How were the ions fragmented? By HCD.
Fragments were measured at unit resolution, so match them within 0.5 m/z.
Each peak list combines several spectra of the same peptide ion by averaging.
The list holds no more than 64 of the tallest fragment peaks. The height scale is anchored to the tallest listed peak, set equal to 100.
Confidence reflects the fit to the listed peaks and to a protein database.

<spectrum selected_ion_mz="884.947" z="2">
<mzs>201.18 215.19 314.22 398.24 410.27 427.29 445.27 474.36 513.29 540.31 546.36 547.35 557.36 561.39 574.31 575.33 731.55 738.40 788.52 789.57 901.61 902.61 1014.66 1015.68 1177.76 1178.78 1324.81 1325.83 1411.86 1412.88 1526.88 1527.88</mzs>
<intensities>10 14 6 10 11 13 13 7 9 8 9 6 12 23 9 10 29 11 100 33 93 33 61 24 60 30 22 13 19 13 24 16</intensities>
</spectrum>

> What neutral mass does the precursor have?
From (m/z − 1.00728) × 2 we get 1767.879 Da.

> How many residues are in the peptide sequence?
The peptide has 16 residues.

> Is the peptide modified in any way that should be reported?
No, there is none to report.

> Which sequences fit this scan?
NQDSFYILGGISLEGR (secure, 99%)

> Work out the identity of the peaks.
* 215.19 = a2 or y2-NH3
* 427.29 = b4-H2O
* 445.27 = b4
* 474.36 = y4
* 561.39 = y5
* 574.31 = b5-H2O
* 575.33 = b5-NH3
* 731.55 = y7
* 738.40 = b6-NH3
* 788.52 = y8
* 789.57 = y8+i
* 901.61 = y9
* 902.61 = y9+i
* 1014.66 = y10
* 1015.68 = y10+i
* 1177.76 = y11
* 1178.78 = y11+i
* 1324.81 = y12
* 1325.83 = y12+i
* 1411.86 = y13
* 1412.88 = y13+i
* 1526.88 = y14
* 1527.88 = y14+i